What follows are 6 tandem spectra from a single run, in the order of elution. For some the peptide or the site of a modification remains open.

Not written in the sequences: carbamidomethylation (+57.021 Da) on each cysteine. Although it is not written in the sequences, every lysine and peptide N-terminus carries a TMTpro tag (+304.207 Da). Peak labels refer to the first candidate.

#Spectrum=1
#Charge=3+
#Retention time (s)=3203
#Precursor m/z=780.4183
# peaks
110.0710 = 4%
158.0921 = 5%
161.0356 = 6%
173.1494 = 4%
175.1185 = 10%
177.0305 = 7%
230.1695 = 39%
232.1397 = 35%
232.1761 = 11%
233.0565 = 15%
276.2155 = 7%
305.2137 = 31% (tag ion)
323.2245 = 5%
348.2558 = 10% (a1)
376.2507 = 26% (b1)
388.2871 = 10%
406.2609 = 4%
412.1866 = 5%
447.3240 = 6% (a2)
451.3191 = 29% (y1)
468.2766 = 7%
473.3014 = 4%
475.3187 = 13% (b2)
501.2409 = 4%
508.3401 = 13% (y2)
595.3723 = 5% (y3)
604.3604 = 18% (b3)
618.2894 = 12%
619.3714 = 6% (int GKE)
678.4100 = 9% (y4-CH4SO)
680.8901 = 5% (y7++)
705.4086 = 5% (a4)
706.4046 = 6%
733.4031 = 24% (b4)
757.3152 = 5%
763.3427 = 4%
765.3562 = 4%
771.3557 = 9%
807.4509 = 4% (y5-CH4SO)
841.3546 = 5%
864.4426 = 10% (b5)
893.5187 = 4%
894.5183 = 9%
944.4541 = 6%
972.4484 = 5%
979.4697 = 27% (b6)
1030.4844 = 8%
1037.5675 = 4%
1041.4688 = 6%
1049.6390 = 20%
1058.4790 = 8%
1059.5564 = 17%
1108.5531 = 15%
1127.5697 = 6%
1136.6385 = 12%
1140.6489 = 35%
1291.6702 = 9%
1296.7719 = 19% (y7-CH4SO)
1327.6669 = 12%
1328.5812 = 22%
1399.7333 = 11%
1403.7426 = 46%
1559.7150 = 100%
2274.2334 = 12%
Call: AVEEMN(+0.98)GKEM(+15.99)SGK (90%)
PTMs: deamidation on N6 and oxidation on M10; Taxon: Mus musculus

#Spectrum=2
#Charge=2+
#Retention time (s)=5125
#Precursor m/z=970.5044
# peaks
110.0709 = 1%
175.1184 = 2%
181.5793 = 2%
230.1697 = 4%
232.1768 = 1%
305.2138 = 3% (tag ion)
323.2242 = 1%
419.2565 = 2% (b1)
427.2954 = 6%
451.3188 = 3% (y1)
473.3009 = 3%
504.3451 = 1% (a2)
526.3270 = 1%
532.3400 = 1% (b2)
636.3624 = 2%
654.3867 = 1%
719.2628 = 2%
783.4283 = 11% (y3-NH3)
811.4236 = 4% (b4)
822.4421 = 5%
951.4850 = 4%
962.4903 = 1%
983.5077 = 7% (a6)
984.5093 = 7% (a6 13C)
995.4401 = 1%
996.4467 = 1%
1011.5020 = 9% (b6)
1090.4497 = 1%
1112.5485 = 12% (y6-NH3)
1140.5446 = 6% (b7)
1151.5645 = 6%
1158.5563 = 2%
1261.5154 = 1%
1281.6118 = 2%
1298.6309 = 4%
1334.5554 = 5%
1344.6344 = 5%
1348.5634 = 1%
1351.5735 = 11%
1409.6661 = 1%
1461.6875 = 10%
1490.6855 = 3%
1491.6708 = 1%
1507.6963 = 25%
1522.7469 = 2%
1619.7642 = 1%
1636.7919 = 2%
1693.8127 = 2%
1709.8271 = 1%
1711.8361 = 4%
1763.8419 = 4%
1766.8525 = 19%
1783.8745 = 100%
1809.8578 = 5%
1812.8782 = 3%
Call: NLQEAEEWYK + a sodium ion in place of a proton (+21.982 Da) (site open) (40%); other (60%)

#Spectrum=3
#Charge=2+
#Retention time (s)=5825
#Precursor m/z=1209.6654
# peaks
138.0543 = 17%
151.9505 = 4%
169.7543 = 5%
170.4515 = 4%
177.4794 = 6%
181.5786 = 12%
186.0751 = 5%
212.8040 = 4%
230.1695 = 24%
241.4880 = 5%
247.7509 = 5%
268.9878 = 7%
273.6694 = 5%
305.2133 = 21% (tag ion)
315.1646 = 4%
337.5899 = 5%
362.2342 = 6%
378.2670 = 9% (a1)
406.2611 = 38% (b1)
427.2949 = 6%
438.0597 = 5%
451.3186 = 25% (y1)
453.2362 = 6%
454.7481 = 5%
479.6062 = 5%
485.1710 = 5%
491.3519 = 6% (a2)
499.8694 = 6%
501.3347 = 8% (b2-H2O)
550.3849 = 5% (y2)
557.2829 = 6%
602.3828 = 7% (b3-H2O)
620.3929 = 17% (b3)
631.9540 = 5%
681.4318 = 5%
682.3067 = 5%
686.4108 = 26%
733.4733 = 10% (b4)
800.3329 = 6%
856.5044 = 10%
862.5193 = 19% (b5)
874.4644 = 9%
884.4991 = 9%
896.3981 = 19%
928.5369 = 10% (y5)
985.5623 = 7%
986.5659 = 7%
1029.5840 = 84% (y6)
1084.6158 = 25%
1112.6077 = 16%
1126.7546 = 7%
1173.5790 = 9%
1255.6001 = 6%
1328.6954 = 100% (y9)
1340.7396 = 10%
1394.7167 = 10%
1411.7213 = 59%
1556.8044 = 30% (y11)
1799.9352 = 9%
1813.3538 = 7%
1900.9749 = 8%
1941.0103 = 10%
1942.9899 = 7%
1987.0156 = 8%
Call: TITLEVEPSDTIENVK with a sodium ion in place of a proton (+21.982 Da); the site is not settled (90%)

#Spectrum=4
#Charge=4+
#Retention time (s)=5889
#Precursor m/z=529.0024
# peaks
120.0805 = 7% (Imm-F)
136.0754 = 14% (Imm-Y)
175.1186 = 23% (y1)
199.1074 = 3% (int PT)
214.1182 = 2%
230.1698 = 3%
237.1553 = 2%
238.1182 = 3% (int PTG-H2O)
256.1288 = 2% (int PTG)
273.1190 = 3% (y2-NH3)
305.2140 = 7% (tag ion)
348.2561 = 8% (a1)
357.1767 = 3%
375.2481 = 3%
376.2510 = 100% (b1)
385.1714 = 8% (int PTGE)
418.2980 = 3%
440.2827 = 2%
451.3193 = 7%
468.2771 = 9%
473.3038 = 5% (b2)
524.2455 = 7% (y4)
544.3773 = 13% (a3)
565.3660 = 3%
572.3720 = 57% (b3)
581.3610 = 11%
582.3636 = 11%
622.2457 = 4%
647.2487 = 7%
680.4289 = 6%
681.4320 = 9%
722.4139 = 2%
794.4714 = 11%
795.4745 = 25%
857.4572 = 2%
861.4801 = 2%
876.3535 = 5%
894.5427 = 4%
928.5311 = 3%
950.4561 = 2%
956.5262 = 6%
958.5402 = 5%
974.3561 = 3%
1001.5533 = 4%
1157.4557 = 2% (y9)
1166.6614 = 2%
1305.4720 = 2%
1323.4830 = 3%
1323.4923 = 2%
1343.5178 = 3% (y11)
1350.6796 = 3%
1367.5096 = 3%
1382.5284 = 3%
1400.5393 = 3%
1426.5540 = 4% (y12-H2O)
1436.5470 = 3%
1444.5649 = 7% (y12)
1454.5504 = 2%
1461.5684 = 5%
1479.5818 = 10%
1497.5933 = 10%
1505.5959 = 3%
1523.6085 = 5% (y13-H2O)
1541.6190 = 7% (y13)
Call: APVPTGEVYFADSFDR and a calcium ion in place of two protons (+37.947 Da), position not fixed by the fragments (90%)
Taxon: Mus musculus

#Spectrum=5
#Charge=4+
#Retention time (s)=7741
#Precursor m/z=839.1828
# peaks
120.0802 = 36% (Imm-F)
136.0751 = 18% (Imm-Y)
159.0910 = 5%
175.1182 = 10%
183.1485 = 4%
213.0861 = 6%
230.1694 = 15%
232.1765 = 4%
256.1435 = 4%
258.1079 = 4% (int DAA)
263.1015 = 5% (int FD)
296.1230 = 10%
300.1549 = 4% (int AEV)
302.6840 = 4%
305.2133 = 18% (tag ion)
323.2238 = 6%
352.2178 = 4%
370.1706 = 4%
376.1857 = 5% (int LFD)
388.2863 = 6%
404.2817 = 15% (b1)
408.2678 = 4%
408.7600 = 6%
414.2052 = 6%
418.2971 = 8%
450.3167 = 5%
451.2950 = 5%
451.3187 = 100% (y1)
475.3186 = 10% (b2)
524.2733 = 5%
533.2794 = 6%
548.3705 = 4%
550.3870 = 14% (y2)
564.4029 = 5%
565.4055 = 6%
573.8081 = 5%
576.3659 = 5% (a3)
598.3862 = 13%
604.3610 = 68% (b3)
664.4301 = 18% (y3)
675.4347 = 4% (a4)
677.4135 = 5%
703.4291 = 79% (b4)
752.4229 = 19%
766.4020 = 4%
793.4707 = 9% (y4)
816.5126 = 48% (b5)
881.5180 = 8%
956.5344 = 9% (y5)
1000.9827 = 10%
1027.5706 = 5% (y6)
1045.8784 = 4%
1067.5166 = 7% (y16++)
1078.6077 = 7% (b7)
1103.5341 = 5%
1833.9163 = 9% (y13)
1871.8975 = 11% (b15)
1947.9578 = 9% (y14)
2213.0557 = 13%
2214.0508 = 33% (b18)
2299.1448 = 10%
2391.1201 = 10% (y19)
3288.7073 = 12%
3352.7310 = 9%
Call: VAEVLFDAADANAIEEVNLAYENVK, carrying a calcium ion in place of two protons (+37.947 Da) at an undetermined site (90%)
Taxon: Mus musculus

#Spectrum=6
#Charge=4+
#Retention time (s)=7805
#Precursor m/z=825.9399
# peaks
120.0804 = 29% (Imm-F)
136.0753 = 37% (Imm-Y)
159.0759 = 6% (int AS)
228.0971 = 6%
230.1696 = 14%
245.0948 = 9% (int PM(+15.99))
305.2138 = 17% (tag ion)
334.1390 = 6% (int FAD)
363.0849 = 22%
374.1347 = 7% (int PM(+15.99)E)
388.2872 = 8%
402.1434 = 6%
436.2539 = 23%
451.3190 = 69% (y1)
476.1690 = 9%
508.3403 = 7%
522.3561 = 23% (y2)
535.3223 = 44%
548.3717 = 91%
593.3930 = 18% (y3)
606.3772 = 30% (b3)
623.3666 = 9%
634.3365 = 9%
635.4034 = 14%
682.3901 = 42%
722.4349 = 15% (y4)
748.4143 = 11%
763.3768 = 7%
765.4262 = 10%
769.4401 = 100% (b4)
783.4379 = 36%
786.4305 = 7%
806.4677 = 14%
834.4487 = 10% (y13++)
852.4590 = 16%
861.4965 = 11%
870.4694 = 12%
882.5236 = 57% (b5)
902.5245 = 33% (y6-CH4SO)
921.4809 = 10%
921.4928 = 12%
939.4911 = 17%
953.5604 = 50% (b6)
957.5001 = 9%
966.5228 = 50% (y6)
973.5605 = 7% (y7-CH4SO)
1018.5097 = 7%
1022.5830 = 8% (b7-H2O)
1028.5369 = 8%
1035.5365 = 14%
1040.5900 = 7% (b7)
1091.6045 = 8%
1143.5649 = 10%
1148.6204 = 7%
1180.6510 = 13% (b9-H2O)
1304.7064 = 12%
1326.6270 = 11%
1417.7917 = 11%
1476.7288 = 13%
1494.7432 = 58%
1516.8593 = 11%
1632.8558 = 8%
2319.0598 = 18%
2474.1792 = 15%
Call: TSLYLASSASAEFFADIALAPM(+15.99)EAAK as its M+1 isotope (70%); TSLYLASSASAEFFADIALAP(+15.99)MEAAK as its M+1 isotope (15%)
Taxon: Mus musculus

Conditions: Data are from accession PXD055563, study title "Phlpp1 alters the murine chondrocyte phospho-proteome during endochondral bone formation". The analysed material came from Mus musculus. Sample conditions: material: chondrocytes; extract: total protein (unenriched); fraction: 10. The protease here was trypsin. The instrument used was Orbitrap Fusion Lumos.